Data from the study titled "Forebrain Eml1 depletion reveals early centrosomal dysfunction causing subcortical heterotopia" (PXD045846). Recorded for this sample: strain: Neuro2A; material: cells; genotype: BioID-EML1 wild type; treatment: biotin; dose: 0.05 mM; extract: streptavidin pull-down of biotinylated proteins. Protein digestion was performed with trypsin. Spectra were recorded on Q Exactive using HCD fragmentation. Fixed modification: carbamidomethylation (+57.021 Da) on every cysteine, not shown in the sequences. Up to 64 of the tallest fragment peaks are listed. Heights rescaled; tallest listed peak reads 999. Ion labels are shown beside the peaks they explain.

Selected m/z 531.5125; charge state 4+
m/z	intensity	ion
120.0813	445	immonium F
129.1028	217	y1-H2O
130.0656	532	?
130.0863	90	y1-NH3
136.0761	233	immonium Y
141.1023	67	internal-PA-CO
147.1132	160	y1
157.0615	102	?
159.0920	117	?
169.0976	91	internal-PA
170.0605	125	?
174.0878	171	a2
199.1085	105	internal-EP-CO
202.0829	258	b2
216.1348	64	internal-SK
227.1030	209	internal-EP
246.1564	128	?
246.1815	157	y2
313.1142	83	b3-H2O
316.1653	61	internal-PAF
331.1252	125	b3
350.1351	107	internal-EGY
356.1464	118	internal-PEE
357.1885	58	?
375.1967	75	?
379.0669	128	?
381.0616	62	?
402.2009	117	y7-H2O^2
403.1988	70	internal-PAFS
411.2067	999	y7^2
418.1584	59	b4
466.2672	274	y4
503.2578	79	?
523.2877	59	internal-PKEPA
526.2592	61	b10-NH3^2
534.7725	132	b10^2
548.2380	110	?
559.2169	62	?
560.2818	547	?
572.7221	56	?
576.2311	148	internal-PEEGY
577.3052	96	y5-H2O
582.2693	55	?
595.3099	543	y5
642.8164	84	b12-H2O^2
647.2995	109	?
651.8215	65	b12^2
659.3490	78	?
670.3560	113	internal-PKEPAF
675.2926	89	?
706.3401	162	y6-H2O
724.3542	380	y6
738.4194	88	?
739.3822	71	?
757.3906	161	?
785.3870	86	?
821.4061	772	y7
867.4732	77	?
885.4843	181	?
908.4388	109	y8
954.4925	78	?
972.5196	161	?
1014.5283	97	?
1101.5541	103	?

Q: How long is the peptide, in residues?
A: Number of residues: 19.

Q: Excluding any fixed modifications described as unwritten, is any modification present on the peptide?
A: No.

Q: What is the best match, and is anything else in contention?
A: NSESKPKEPAFSPEEGYVK
Match probability: 99%

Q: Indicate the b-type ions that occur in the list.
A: b2, b3, b4, b10 and b12.

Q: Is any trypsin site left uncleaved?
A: 1 left uncut: after K7.